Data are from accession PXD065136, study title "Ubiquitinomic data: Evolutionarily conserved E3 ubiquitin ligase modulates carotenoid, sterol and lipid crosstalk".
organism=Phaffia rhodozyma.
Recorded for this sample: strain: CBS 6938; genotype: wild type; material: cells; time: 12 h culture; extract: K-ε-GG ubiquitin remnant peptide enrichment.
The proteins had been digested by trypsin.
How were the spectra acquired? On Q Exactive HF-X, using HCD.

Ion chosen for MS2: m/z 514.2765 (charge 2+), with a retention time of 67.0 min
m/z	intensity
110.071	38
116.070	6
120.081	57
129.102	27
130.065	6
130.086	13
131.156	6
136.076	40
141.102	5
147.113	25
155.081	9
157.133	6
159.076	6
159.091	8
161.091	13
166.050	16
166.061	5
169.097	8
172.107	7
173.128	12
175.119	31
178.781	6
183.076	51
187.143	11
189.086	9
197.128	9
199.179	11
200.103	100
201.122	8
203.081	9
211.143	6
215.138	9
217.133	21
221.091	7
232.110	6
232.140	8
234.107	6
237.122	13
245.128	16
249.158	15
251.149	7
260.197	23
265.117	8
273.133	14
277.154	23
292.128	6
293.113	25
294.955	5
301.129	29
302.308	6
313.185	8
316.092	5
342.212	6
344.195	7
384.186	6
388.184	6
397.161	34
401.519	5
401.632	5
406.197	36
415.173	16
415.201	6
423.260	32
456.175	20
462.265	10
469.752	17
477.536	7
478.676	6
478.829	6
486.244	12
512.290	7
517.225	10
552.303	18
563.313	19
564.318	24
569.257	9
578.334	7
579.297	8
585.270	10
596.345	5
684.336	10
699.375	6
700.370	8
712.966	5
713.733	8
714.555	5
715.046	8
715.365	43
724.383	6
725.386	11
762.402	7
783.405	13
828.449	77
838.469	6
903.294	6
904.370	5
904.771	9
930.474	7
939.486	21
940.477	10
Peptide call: AQLYEYLK (99%)
Modifications: none | Theoretical neutral mass: 1026.5386 Da | Intensity explained: 39% | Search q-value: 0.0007 | Neutral mass: 1026.538 Da
Matched peaks: 129.102 = y1-18; 130.086 = y1-17; 136.076 = Imm-Y; 147.113 = y1; 172.107 = a2; 183.076 = b2-17; 200.103 = b2; 260.197 = y2; 313.185 = b3; 388.184 = int(LYE-18); 406.197 = int(LYE); 423.260 = y3; 456.175 = int(YEY); 469.752 = y7-18(2+); 552.303 = y4; 569.257 = int(LYEY); 715.365 = y5; 828.449 = y6; 939.486 = y7-17